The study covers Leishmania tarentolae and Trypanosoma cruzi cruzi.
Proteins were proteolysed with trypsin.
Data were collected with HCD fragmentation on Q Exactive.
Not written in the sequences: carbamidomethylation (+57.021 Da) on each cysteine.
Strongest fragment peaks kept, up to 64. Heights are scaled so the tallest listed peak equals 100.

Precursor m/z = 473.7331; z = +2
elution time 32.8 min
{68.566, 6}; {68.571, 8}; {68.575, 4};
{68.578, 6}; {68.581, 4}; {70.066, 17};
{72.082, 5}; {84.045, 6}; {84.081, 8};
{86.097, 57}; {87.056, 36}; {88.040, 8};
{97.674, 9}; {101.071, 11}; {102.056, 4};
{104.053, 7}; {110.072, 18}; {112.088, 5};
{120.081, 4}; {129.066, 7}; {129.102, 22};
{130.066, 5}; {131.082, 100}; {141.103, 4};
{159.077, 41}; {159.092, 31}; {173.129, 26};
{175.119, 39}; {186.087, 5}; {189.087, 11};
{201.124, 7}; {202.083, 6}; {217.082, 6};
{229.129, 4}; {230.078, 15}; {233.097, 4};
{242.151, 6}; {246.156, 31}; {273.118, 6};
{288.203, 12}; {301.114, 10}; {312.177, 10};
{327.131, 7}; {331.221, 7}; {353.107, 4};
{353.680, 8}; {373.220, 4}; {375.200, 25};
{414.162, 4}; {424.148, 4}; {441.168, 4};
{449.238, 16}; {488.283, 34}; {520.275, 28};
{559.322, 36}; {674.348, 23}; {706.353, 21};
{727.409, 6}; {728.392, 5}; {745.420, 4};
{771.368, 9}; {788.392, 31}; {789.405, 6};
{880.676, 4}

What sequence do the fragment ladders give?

For the precursor at m/z 473.7331 in charge state 2+, the neutral mass is 945.452 Da.

y ladder as read from the C-terminus, with water plus a proton (19.018) as the base:
y1 175.119: +156.101 = R
y2 246.156: +71.037 = A
y3 375.200: +129.044 = E
y4 488.283: +113.083 = L/I
y5 559.322: +71.039 = A
y6 674.348: +115.026 = D
y7 788.392: +114.044 = N
Step from the last y ion to MH+: 158.07 = maybe A + S, or G + T; order not shown

Here is the b series, read from the N-terminus and starting from a proton (1.007):
b2 159.077: +158.070 = maybe A + S, or G + T; order not shown
b3 273.118: +114.041 = N

Partial sequence: <158.070>NDALEAR. L stands for leucine or isoleucine, which have the same mass.

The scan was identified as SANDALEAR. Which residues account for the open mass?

158.070: SA, 158.069 by calculation
Calculated mass 945.452 Da; observed 945.452 Da.

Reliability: 99%
Interpreted peaks: y1 175.119, y2 246.156, y3 375.200, y4 488.283, y5 559.322, y6 674.348, y7 788.392, b2 159.077, b3 273.118, y2-NH3 229.129, y7-NH3 771.368, a2 131.082, internal AN 186.087, internal ND-CO 202.083, internal ND 230.078, internal AND 301.114, imm(E-H2O) 84.045, imm(L/I) 86.097, imm(N) 87.056, imm(D) 88.040, imm(E) 102.056, imm(R-NH3) 112.088
Another precursor seems to contribute: GALWAHHR, 2+, precursor 474.25. Ions: b2 129.066, b3 242.151, y2 312.177, y3 449.238, y4 520.275, y5 706.353